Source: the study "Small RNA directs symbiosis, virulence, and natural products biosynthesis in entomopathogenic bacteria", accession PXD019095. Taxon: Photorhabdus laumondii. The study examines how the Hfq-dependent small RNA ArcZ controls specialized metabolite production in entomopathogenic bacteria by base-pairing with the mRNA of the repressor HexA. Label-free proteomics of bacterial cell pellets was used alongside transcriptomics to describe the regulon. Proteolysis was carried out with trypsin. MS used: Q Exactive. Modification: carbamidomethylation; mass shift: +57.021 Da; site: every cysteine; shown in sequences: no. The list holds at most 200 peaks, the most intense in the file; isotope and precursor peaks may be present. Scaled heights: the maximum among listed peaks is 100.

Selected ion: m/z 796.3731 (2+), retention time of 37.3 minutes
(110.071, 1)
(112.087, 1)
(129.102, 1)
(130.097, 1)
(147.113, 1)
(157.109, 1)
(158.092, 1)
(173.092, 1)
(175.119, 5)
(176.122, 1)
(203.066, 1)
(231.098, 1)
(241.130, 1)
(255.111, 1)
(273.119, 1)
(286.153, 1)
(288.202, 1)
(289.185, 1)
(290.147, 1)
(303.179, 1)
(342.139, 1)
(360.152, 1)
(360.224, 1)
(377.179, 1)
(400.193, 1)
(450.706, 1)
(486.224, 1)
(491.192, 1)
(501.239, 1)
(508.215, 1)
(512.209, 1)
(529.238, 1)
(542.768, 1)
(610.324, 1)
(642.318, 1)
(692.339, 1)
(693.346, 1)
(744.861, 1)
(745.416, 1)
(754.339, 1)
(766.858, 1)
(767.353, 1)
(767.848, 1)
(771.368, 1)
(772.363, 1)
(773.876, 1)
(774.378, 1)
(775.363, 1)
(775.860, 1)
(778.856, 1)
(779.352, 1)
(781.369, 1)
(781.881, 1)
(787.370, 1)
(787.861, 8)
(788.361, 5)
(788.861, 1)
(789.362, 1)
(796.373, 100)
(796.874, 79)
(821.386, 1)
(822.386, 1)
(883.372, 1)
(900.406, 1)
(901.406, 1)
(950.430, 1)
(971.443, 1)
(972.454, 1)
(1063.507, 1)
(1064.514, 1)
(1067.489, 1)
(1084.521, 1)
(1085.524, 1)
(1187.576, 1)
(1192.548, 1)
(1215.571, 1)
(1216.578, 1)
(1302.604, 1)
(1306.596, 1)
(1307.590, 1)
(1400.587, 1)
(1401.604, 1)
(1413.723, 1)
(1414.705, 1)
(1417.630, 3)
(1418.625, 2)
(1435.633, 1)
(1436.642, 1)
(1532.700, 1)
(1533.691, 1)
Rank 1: RENELEEALMSDR, 0.99
PTMs: none
Formula: C63H106N20O26S
Monoisotopic mass: 1590.7308 Da
Precursor mass error: +0.5 ppm
Matched intensity: 98%
From protein: Translation initiation factor IF-2 (infB, Q7MYY7)
Species: Photorhabdus laumondii
Annotation: 175.119 -> y1; 290.147 -> y2; 377.179 -> y3; 508.215 -> y4; 692.339 -> y6; 821.386 -> y7; 950.430 -> y8; 1063.507 -> y9; 1192.548 -> y10; 1306.596 -> y11; 1435.633 -> y12; 286.153 -> b2; 400.193 -> b3; 529.238 -> b4; 642.318 -> b5; 771.368 -> b6; 900.406 -> b7; 450.706 -> b7++; 971.443 -> b8; 486.224 -> b8++; 1084.521 -> b9; 542.768 -> b9++; 1215.571 -> b10; 1302.604 -> b11; 1417.630 -> b12; 157.109 -> y1-H2O; 158.092 -> y1-NH3; 273.119 -> y2-NH3; 360.152 -> y3-NH3; 491.192 -> y4-NH3; 512.209 -> b4-NH3; 754.339 -> b6-NH3; 883.372 -> b7-NH3; 1067.489 -> b9-NH3; 1400.587 -> b12-NH3; 501.239 -> a4; 1187.576 -> a10; 787.370 -> precursor-H2O++; 787.861 -> precursor-NH3++; 796.373 -> precursor++; 203.066 -> internal SD; 112.087 -> imm. R-NH3; 176.122 -> y1 isotope; 693.346 -> y6 isotope; 772.363 -> b6 isotope; 788.361 -> precursor-NH3++ isotope; 788.861 -> precursor-NH3++ 2nd isotope; 789.362 -> precursor-NH3++ 3rd isotope; 796.874 -> precursor++ isotope; 822.386 -> y7 isotope; 901.406 -> b7 isotope; 972.454 -> b8 isotope; 1064.514 -> y9 isotope; 1085.524 -> b9 isotope; 1216.578 -> b10 isotope; 1307.590 -> y11 isotope; 1401.604 -> b12-NH3 isotope; 1418.625 -> b12 isotope; 1436.642 -> y12 isotope